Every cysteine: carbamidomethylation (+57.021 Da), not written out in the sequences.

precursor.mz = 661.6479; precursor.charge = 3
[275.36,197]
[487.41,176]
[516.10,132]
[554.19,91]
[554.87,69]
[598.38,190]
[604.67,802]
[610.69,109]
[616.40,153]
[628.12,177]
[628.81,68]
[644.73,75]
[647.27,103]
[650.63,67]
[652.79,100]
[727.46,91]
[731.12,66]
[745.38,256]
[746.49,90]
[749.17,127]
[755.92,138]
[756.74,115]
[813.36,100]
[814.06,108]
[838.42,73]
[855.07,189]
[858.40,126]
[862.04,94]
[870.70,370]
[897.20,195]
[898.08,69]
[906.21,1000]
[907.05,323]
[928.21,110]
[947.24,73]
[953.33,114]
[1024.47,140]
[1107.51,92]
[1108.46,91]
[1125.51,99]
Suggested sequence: TAANDHVEDATLEEPDKK
P(correct): 99%
Bonds covered: 13 of 17
Order not fixed by the main ion series: H6-E8, P15-D16
Explained peaks:
y2: 275.36
y4: 487.41
y9(2+): 516.10
y5-H2O: 598.38
y16(3+): 604.67
y5: 616.40
y17(3+): 628.12
y11-H2O(2+): 628.81
y6-H2O: 727.46
y6: 745.38
y6+i: 746.49
b14(2+): 749.17
y13(2+): 755.92
y14(2+): 813.36
b8: 838.42
b16(2+): 855.07
y7: 858.40
y15(2+): 870.70
y16-H2O(2+): 897.20
y16(2+): 906.21
b9: 953.33
b10: 1024.47
b11-H2O: 1107.51
b11: 1125.51

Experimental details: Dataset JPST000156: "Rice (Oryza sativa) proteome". Sample: Oryza sativa. Sample details: material: undifferentiated cultured cells; extract: tryptic digest. Cleaved with trypsin. The experiment used LTQ Orbitrap as its mass spectrometer. Low-resolution MS/MS; allow 0.5 m/z on fragment masses.